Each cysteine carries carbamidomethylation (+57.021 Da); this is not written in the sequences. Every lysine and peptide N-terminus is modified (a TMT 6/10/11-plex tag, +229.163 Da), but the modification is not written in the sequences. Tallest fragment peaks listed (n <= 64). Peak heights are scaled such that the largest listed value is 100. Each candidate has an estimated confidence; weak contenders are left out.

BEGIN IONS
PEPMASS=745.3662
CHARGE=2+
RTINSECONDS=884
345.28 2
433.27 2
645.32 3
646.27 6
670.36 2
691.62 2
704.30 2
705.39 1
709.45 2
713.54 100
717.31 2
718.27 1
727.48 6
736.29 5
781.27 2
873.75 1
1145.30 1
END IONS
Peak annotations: 433.27 [y2 +GK], 781.27 [b5], 736.29 [p-H2O 2+]
Peptide matches:
  DYSGEM[Oxidation]EGK	90%
Monoisotopic mass: 1488.7172 Da | Share of listed intensity explained: 7% | Bond coverage: 2 of 8 | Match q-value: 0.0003 | Source protein: Dyslexia-associated protein KIAA0319-like protein (KIAA0319L, Q8IZA0) | Protein positions: 354-362 | Taxon: Homo sapiens | Measured neutral mass: 1488.718 Da

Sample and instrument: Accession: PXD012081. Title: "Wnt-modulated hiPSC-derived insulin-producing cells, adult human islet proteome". Sample source (organism): Homo sapiens. Recorded for this sample: run type: fraction series; material: hiPSC-derived pancreatic endocrine cells and adult pancreatic islets (mixed in TMT pool); extract: basic pH reversed-phase peptide fraction. Protease for the digest: trypsin. The spectra come from Orbitrap Fusion, and fragmentation was by CID. Expect fragment mass errors of up to 0.5 m/z.